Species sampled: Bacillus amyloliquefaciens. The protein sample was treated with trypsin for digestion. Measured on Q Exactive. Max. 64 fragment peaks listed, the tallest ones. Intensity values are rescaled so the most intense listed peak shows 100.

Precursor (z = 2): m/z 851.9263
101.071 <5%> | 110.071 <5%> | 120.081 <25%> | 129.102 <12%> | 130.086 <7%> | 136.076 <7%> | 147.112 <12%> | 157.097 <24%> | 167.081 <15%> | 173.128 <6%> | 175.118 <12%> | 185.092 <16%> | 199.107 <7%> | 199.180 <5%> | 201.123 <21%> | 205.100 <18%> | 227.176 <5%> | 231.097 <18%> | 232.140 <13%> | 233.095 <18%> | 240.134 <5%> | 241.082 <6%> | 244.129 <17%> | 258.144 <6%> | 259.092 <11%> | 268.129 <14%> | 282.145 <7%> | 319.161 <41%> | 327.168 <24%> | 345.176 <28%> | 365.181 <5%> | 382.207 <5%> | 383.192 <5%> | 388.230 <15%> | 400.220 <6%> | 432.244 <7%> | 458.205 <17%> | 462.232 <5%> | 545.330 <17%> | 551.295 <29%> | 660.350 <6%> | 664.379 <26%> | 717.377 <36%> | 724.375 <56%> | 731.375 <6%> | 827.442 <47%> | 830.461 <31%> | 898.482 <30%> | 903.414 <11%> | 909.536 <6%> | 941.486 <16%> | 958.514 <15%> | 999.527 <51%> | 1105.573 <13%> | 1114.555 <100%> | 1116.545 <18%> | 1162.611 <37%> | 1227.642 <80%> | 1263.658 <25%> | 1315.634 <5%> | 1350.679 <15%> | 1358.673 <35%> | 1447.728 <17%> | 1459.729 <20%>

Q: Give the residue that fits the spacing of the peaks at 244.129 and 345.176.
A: The observed gap, 101.047, agrees with the residue mass of threonine (T), 101.048.

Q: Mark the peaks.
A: 175.118 y1, 232.140 y2, 388.230 y4, 551.295 y5, 664.379 y6, 827.442 y7, 898.482 y8, 999.527 y9, 1114.555 y10, 1227.642 y11, 1358.673 y12, 1459.729 y13, 244.129 b3, 345.176 b4, 1315.634 b12, 327.168 b4-H2O, 458.205 b5-H2O, 129.102 internal GV-CO, 157.097 internal GV, 173.128 internal VT-CO, 201.123 internal VT, 205.100 internal TM-CO, 233.095 internal TM, 240.134 internal GVT-H2O, 258.144 internal GVT, 136.076 immonium Y

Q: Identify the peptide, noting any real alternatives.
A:
1. SGVTMLDTAYIYGVGR - 99%

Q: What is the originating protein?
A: Aldo/keto reductase (PV946_07930, A0AAP3YDG3), residues 47 to 62 (not unique: other genes encoding it, 1).